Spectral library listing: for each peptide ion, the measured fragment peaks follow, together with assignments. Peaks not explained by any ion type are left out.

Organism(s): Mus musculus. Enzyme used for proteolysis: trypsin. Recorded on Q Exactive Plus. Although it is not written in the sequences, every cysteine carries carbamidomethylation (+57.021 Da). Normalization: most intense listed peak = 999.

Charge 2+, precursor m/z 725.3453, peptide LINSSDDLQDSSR
101.071 59 "Imm-Q" | 174.087 65 "internal NS-CO" |
175.119 117 "y1" | 199.180 999 "a2" |
202.082 118 "internal NS" | 227.175 247 "b2" |
228.134 100 "internal IN" | 262.151 114 "y2" |
341.217 51 "b3" | 349.182 188 "y3" |
464.210 157 "y4" | 592.268 205 "y5" |
705.352 278 "y6" | 820.378 145 "y7" |
935.401 219 "y8" | 1022.434 358 "y9" |
1109.465 399 "y10" | 1223.510 754 "y11"
Match probability: 0.99

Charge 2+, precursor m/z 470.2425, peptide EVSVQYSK
72.081 999 "Imm-V" | 84.045 143 "Imm-E-H2O" |
84.081 174 "Imm-K-NH3" | 101.071 127 "Imm-Q" |
102.055 130 "a1" | 129.102 272 "y1-H2O" |
130.086 104 "y1-NH3" | 136.075 285 "Imm-Y" |
147.112 194 "y1" | 159.112 346 "internal VS-CO" |
187.107 151 "internal VS" | 201.123 610 "a2" |
211.107 116 "b2-H2O" | 216.133 48 "y2-H2O" |
228.133 56 "internal VQ" | 229.118 62 "b2" |
234.144 231 "y2" | 264.134 39 "internal QY-CO" |
292.129 49 "internal QY" | 298.139 92 "b3-H2O" |
315.165 156 "internal SVQ" | 397.207 303 "y3" |
478.229 26 "internal SVQY" | 507.253 140 "y4-H2O" |
508.239 261 "y4-NH3" | 525.266 263 "y4" |
624.332 106 "y5" | 711.365 350 "y6"
Match probability: 0.99